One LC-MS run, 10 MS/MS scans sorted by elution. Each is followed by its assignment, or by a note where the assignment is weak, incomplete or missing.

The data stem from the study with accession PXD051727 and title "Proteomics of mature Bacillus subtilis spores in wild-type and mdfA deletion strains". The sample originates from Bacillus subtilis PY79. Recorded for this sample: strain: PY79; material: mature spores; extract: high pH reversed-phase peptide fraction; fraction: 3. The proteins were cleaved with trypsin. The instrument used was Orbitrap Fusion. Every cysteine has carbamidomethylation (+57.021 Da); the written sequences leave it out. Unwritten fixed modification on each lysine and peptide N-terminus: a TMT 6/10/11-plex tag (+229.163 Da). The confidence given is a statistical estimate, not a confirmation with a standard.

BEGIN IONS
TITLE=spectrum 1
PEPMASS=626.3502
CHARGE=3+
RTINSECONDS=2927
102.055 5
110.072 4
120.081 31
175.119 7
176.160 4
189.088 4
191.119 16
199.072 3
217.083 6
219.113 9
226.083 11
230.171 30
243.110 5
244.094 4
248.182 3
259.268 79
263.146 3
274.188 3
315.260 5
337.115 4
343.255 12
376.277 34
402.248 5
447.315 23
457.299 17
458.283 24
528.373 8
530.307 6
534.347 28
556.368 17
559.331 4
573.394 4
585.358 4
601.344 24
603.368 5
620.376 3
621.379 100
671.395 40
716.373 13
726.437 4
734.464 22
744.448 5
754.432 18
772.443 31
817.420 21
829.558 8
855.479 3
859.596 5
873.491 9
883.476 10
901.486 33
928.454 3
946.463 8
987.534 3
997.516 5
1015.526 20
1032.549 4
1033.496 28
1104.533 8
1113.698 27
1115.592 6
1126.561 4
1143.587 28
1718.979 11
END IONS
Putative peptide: INVN(deam)TENQISSAK 98%
Precursor mass error: -1.1 ppm; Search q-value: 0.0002; Protein match: Probable fructose-bisphosphate aldolase (fbaA, P13243); Precursor neutral mass: 1876.029 Da; Order taken from the database: none
Peak annotations:
- 376.277: y1
- 447.315: y2
- 534.347: y3
- 621.379: y4
- 734.464: y5
- 343.255: b1
- 457.299: b2
- 556.368: b3
- 671.395: b4
- 772.443: b5
- 901.486: b6
- 1015.526: b7
- 1143.587: b8
- 603.368: y4-H2O
- 754.432: b5-H2O
- 883.476: b6-H2O
- 997.516: b7-H2O
- 1126.561: b8-NH3
- 315.260: a1
- 528.373: a3
- 744.448: a5
- 873.491: a6
- 987.534: a7
- 1115.592: a8
- 189.088: internal N(deam)T-CO
- 199.072: internal N(deam)T-H2O
- 217.083: internal N(deam)T
- 226.083: internal EN-H2O
- 243.110: internal NQ
- 244.094: internal EN
- 102.055: immonium E
- 230.171: whole tag

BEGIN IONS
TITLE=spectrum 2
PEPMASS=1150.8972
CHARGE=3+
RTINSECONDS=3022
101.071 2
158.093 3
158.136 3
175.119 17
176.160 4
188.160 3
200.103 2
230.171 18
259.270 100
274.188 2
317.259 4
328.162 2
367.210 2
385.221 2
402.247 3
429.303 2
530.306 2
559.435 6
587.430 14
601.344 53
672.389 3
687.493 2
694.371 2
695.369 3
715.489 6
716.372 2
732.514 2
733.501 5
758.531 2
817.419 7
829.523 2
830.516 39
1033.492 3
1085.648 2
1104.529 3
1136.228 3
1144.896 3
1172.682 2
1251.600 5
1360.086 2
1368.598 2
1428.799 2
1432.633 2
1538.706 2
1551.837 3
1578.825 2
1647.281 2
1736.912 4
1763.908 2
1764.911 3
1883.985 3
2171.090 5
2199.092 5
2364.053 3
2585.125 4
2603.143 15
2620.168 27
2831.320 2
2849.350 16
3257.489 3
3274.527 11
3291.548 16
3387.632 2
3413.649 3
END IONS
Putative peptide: KQNQQSAGQQGQFGTEFASETDAQQVR and an aluminium ion in place of three protons (+23.958 Da), position not fixed by the fragments 90%
Protein match: Small, acid-soluble spore protein gamma-type (sspE, P07784); Precursor neutral mass: 3449.670 Da
Peak annotations:
- 175.119: y1
- 274.188: y2
- 402.247: y3
- 530.306: y4
- 601.344: y5
- 716.372: y6
- 817.419: y7
- 1033.492: y9
- 1104.529: y10
- 1251.600: y11
- 1368.598: y25(2+)
- 1432.633: y26(2+)
- 587.430: b1
- 715.489: b2
- 1085.648: b5
- 1172.682: b6
- 1428.799: b9
- 158.093: y1-NH3
- 385.221: y3-NH3
- 1360.086: y25-NH3(2+)
- 559.435: a1
- 687.493: a2
- 1144.896: p-H2O(3+)
- 328.162: internal AQQ
- 101.071: immonium Q
- 230.171: whole tag

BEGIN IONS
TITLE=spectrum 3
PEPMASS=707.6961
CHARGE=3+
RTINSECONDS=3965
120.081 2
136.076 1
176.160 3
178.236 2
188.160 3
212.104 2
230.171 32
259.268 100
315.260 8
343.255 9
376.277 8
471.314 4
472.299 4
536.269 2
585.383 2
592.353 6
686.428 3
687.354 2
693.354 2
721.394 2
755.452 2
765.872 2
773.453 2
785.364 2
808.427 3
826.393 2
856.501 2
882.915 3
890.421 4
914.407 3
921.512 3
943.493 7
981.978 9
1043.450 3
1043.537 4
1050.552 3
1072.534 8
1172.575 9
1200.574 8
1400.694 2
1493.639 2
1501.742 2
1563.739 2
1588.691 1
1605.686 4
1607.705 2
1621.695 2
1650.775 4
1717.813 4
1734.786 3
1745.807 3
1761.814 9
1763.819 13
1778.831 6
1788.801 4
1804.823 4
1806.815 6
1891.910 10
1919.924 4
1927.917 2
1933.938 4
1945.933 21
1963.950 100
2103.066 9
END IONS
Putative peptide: LQSGTGFEELSESEK with a sodium ion in place of a proton (+21.982 Da); the site is not settled 90%
Protein match: FMN-dependent NADH:quinone oxidoreductase 2 (azoR2, O32224); Precursor neutral mass: 2120.066 Da
Peak annotations:
- 376.277: y1
- 592.353: y3
- 721.394: y4
- 808.427: y5
- 921.512: y6
- 1072.534: y7
- 1563.739: y12
- 1650.775: y13
- 1778.831: y14
- 343.255: b1
- 471.314: b2
- 1200.574: b9
- 1400.694: b11
- 1745.807: b14
- 1761.814: y14-NH3
- 315.260: a1
- 1172.575: a9
- 1717.813: a14
- 120.081: immonium F
- 230.171: whole tag

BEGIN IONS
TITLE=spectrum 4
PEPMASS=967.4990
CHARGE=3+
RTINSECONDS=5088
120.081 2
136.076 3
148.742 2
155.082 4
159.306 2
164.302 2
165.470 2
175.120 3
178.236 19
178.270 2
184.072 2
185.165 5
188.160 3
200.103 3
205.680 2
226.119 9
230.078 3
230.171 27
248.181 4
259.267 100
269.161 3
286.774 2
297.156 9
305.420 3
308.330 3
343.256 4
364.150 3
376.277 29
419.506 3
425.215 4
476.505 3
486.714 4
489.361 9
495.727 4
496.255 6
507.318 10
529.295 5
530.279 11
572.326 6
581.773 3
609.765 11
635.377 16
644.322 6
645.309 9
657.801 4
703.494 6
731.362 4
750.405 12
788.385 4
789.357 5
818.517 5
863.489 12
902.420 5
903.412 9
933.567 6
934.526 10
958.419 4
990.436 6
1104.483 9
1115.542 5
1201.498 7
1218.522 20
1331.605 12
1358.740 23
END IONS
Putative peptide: ANN(deam)NSGNSNNLLVPGAAQAIDQMK 40%; alternatively ANNN(deam)SGNSNNLLVPGAAQAIDQMK 30%; alternatively AN(deam)NNSGNSNNLLVPGAAQAIDQMK 25%
Protein match: Small, acid-soluble spore protein A (sspA, P04831); Precursor neutral mass: 2899.475 Da
Peak annotations for the leading candidate:
- 376.277: y1
- 507.318: y2
- 635.377: y3
- 750.405: y4
- 863.489: y5
- 934.526: y6
- 1358.740: y11
- 530.279: b3
- 644.322: b4
- 731.362: b5
- 902.420: b7
- 200.103: internal GAA
- 226.119: internal PGA
- 297.156: internal PGAA
- 425.215: internal PGAAQ
- 496.255: internal PGAAQA
- 230.171: whole tag

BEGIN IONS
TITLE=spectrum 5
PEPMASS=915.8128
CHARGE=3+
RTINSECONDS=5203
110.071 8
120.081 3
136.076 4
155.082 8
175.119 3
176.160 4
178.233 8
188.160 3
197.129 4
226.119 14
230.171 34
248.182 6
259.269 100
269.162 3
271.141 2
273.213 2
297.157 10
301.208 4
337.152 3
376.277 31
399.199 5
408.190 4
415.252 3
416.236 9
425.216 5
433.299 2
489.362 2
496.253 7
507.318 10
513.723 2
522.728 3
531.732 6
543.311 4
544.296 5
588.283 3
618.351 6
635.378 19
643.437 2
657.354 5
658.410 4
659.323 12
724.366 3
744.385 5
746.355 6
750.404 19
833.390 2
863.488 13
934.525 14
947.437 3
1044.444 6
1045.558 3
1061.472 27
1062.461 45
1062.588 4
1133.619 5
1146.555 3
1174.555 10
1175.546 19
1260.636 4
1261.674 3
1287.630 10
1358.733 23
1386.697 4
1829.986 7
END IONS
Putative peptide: AN(deam)QN(deam)SSNDLLVPGAAQAIDQMK 90%; alternatively ANQ(deam)N(deam)SSNDLLVPGAAQAIDQMK 10%
Precursor mass error: +4.0 ppm; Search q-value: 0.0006; Protein match: Small, acid-soluble spore protein B (sspB, P04832); Precursor neutral mass: 2744.417 Da; Order taken from the database: L10-V11, G13-A14
Peak annotations for the leading candidate:
- 376.277: y1
- 507.318: y2
- 635.378: y3
- 750.404: y4
- 863.488: y5
- 934.525: y6
- 1062.588: y7
- 1133.619: y8
- 1261.674: y10
- 1358.733: y11
- 301.208: b1
- 416.236: b2
- 544.296: b3
- 659.323: b4
- 746.355: b5
- 833.390: b6
- 947.437: b7
- 1062.461: b8
- 1175.546: b9
- 618.351: y3-NH3
- 1045.558: y7-NH3
- 1044.444: b8-H2O
- 273.213: a1
- 155.082: internal PG
- 197.129: internal VP
- 226.119: internal PGA
- 271.141: internal AAQ
- 297.157: internal PGAA
- 425.216: internal PGAAQ
- 496.253: internal PGAAQA
- 230.171: whole tag

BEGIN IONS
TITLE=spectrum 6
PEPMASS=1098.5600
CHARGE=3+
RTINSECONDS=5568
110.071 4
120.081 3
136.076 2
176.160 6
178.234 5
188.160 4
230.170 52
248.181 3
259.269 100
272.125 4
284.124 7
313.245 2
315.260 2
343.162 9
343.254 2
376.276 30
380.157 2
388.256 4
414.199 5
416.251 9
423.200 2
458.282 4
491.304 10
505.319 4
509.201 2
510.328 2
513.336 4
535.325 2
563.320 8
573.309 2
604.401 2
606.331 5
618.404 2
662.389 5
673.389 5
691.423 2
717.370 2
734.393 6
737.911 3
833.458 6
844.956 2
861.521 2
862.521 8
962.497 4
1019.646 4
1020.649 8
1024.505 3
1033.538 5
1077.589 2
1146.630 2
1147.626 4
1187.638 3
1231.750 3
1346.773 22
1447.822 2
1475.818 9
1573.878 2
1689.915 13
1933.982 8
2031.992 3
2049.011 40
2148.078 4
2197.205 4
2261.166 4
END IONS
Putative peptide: WFVKPN(deam)DEVDEDDVLAEVQN(deam)DK 50%; alternatively WFVKPNDEVDEDDVLAEVQN(deam)DK via the M+1 peak 15%
Precursor neutral mass: 3292.658 Da
Peak annotations for the leading candidate:
- 376.276: y1
- 491.304: y2
- 606.331: y3
- 734.393: y4
- 833.458: y5
- 962.497: y6
- 1033.538: y7
- 1146.630: y8
- 416.251: b1
- 563.320: b2
- 662.389: b3
- 1019.646: b4
- 510.328: b4(2+)
- 1346.773: b7
- 1475.818: b8
- 1689.915: b10
- 1933.982: b12
- 2049.011: b13
- 2148.078: b14
- 2261.166: b15
- 717.370: y4-NH3
- 2031.992: b13-NH3
- 388.256: a1
- 535.325: a2
- 343.162: internal VQN(deam)
- 604.401: internal FVK
- 120.081: immonium F
- 230.170: whole tag

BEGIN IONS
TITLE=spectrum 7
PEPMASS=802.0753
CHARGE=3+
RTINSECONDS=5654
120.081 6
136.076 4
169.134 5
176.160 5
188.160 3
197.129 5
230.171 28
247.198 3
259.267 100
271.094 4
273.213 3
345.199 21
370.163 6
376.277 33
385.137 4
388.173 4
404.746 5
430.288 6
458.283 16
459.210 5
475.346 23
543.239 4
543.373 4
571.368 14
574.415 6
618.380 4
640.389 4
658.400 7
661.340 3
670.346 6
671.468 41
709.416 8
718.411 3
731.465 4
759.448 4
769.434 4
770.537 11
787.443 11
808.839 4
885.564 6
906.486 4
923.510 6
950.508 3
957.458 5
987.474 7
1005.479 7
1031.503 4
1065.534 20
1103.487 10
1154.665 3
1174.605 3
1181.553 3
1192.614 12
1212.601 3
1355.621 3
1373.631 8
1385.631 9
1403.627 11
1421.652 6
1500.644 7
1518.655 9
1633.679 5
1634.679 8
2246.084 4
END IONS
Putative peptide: DLLSEYDFPGDDVPVVK and a potassium ion in place of a proton (+37.956 Da), position not fixed by the fragments 90%
Protein match: Elongation factor Tu (tuf, P33166); Precursor neutral mass: 2403.204 Da
Peak annotations:
- 376.277: y1
- 475.346: y2
- 574.415: y3
- 671.468: y4
- 770.537: y5
- 885.564: y6
- 1192.614: y9
- 670.346: y10(2+)
- 345.199: b1
- 458.283: b2
- 571.368: b3
- 658.400: b4
- 787.443: b5
- 950.508: b6
- 1065.534: b7
- 1212.601: b8
- 1634.679: b12
- 1174.605: y9-H2O
- 661.340: y10-H2O(2+)
- 640.389: b4-H2O
- 769.434: b5-H2O
- 430.288: a2
- 543.373: a3
- 759.448: a5
- 169.134: internal VP-CO
- 197.129: internal VP
- 120.081: immonium F
- 136.076: immonium Y
- 230.171: whole tag

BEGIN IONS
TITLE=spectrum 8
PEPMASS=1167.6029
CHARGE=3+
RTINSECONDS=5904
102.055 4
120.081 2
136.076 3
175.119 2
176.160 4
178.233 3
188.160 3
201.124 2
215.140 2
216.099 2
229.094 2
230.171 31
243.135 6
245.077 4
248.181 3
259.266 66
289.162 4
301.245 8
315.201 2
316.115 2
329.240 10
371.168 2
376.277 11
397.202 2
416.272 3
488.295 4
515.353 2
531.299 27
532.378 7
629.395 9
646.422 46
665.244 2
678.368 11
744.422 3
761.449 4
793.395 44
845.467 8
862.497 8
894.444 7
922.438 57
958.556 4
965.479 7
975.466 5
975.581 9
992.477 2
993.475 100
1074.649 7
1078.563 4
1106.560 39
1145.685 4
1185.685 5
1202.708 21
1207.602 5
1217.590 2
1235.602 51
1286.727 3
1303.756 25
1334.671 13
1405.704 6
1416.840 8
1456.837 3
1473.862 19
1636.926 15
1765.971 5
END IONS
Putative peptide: VSDFDEALEVANNTEYGLTGAVITN(deam)NRK via the M+1 peak 75%; alternatively VSDFDEALEVAN(deam)NTEYGLTGAVITN(deam)NRK 5%; alternatively VSDFDEALEVANN(deam)TEYGLTGAVITN(deam)NRK 5%
Protein match: 1-pyrroline-5-carboxylate dehydrogenase 2 (putC, P94391); Precursor neutral mass: 3499.787 Da (M+1 peak)
Peak annotations for the leading candidate:
- 376.277: y1
- 532.378: y2
- 646.422: y3
- 761.449: y4
- 862.497: y5
- 975.581: y6
- 488.295: y6(2+)
- 1074.649: y7
- 1145.685: y8
- 1202.708: y9
- 1303.756: y10
- 1416.840: y11
- 1473.862: y12
- 1636.926: y13
- 1765.971: y14
- 329.240: b1
- 416.272: b2
- 531.299: b3
- 678.368: b4
- 793.395: b5
- 922.438: b6
- 993.475: b7
- 1106.560: b8
- 1235.602: b9
- 1334.671: b10
- 1405.704: b11
- 515.353: y2-NH3
- 629.395: y3-NH3
- 315.201: y3-NH3(2+)
- 744.422: y4-NH3
- 845.467: y5-NH3
- 958.556: y6-NH3
- 1185.685: y9-NH3
- 1286.727: y10-NH3
- 1456.837: y12-NH3
- 975.466: b7-H2O
- 1217.590: b9-H2O
- 301.245: a1
- 894.444: a6
- 965.479: a7
- 1078.563: a8
- 1207.602: a9
- 215.140: internal LT
- 216.099: internal NT
- 229.094: internal NN
- 243.135: internal LE
- 245.077: internal DE
- 316.115: internal DEA
- 102.055: immonium E
- 120.081: immonium F
- 136.076: immonium Y
- 230.171: whole tag

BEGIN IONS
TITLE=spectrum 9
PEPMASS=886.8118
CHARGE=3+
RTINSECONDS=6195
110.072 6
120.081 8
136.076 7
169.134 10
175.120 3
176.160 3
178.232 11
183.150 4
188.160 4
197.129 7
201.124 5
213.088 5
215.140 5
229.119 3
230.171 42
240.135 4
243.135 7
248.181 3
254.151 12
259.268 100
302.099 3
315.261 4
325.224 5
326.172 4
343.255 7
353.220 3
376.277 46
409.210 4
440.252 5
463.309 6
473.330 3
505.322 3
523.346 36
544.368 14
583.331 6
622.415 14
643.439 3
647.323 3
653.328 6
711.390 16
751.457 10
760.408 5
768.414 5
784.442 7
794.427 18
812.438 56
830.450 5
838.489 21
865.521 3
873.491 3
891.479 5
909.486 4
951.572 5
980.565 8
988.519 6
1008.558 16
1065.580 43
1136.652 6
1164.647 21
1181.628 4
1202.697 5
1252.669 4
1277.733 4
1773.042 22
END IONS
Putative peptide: IE(-h2o)EQTPVGVLEADDLSEVFK 45%; alternatively IEE(-h2o)QTPVGVLEADDLSEVFK 45%
Protein match: Spore coat protein B (cotB, P07789); Precursor neutral mass: 2657.414 Da
Peak annotations for the leading candidate:
- 376.277: y1
- 523.346: y2
- 622.415: y3
- 751.457: y4
- 838.489: y5
- 951.572: y6
- 1181.628: y8
- 1252.669: y9
- 343.255: b1
- 583.331: b3
- 711.390: b4
- 812.438: b5
- 909.486: b6
- 1008.558: b7
- 1065.580: b8
- 1164.647: b9
- 1277.733: b10
- 794.427: b5-H2O
- 891.479: b6-H2O
- 315.261: a1
- 784.442: a5
- 980.565: a7
- 1136.652: a9
- 169.134: internal PV-CO
- 197.129: internal PV
- 201.124: internal LS
- 215.140: internal LE-CO
- 229.119: internal DL
- 243.135: internal LE
- 254.151: internal PVG
- 302.099: internal ADD
- 353.220: internal PVGV
- 120.081: immonium F
- 230.171: whole tag

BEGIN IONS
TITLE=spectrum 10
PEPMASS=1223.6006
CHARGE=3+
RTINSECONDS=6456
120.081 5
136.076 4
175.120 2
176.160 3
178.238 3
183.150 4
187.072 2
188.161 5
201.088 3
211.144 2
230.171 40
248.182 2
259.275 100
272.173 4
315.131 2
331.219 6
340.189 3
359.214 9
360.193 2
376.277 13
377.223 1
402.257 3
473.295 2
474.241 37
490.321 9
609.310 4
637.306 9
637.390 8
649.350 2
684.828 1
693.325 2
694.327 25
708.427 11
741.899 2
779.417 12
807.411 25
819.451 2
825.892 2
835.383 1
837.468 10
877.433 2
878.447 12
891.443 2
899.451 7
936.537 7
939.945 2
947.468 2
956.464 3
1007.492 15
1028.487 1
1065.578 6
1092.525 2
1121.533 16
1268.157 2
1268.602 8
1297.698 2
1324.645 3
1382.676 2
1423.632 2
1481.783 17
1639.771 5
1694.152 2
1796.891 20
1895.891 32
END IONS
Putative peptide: EDYGIAENFLYTLNGEEPSPIEVEAFNK with a sodium ion in place of a proton (+21.982 Da) (unlocalised) 90%
Protein match: Citrate synthase 2 (citZ, P39120); Precursor neutral mass: 3667.780 Da
Peak annotations:
- 376.277: y1
- 490.321: y2
- 637.390: y3
- 708.427: y4
- 837.468: y5
- 936.537: y6
- 1297.698: y9
- 649.350: y9(2+)
- 1481.783: y11
- 1796.891: y14
- 359.214: b1
- 474.241: b2
- 637.306: b3
- 694.327: b4
- 807.411: b5
- 878.447: b6
- 1007.492: b7
- 1121.533: b8
- 1268.602: b9
- 473.295: y2-NH3
- 819.451: y5-H2O
- 331.219: a1
- 609.310: a3
- 779.417: a5
- 183.150: internal PI-CO
- 187.072: internal GE
- 201.088: internal AE
- 211.144: internal PI
- 315.131: internal AEN
- 120.081: immonium F
- 136.076: immonium Y
- 230.171: whole tag